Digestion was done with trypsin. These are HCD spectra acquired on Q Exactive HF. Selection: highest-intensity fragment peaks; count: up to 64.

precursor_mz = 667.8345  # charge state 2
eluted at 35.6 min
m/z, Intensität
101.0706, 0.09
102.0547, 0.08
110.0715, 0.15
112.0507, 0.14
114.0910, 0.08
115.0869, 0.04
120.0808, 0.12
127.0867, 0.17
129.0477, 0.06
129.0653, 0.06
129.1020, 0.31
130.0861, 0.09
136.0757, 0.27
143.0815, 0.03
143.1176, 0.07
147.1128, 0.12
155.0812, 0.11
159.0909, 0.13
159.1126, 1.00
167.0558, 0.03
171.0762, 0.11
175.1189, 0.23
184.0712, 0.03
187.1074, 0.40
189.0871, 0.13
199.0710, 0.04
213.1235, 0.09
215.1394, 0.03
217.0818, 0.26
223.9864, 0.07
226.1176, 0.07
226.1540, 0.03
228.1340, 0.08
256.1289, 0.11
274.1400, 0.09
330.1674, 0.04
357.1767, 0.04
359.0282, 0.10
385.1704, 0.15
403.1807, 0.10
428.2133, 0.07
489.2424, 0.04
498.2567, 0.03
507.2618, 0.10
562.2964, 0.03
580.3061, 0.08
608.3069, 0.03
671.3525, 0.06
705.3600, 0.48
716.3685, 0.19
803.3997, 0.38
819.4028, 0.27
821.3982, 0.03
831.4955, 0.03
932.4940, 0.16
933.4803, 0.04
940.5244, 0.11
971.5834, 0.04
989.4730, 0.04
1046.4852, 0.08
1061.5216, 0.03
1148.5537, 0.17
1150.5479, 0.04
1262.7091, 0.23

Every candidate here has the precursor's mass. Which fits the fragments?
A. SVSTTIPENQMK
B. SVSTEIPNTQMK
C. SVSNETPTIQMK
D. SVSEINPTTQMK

D - SVSEINPTTQMK.

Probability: 99%
Assigned peaks: a2 at 159.1126, y6 at 705.3600, b2 at 187.1074, y1-18 at 129.1020, y7 at 819.4028, int SE at 217.0818, y10 at 1148.5537, y8 at 932.4940, b4-18 at 385.1704, int SE-28 at 189.0871, y1 at 147.1128, b3-18 at 256.1289, b4 at 403.1807, y4 at 507.2618, b3 at 274.1400, y1-17 at 130.0861, Q immonium at 101.0706, E immonium at 102.0547, int IN at 228.1340, int PTTQ at 428.2133, int EIN at 357.1767, int SEI at 330.1674, int SE-18 at 199.0710, y4-18 at 489.2424, y5 at 608.3069, b5-18 at 498.2567, y9 at 1061.5216